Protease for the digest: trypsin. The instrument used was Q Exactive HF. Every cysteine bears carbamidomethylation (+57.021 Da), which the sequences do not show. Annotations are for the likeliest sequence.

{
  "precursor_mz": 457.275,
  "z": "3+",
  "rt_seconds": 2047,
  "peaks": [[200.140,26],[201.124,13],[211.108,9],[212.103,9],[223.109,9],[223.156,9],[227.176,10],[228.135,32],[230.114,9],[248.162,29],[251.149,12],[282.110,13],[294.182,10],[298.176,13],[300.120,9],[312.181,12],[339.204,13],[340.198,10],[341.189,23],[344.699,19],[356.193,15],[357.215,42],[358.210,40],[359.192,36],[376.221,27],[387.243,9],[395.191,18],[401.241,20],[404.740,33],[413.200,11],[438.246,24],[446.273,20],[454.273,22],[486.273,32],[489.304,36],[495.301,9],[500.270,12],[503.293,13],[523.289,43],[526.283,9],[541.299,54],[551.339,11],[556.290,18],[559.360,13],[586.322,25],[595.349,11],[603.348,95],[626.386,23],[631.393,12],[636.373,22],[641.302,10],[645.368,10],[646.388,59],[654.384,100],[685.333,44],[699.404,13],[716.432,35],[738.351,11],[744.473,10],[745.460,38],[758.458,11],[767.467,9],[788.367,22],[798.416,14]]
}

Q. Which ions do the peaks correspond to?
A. 248.162 [y2 +TK], 376.221 [y3 +Q], 489.304 [y4 +I], 603.348 [y5 +N], 716.432 [y6 +L], 357.215 [b3 +KLD], 454.273 [b4 +P], 541.299 [b5 +S], 654.384 [b6 +L], 767.467 [b7 +L], 358.210 [y3-H2O], 359.192 [y3-NH3], 586.322 [y5-NH3], 699.404 [y6-NH3], 339.204 [b3-H2O], 523.289 [b5-H2O], 636.373 [b6-H2O], 626.386 [a6], 200.140 [LN-CO internal], 201.124 [SL internal], 212.103 [QT-H2O internal], 227.176 [LL internal], 228.135 [LN internal], 230.114 [QT internal], 282.110 [DPS-H2O internal], 298.176 [PSL internal], 300.120 [DPS internal], 356.193 [NIQ internal]

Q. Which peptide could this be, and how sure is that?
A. {"KLDPSLLNIQTK": "99%"}

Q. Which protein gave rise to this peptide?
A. Arylphorin (LOC113516268, Q24995), residues 29 to 40.

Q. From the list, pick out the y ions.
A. y2, y3, y4, y5 and y6.

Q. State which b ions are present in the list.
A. b3, b4, b5, b6 and b7.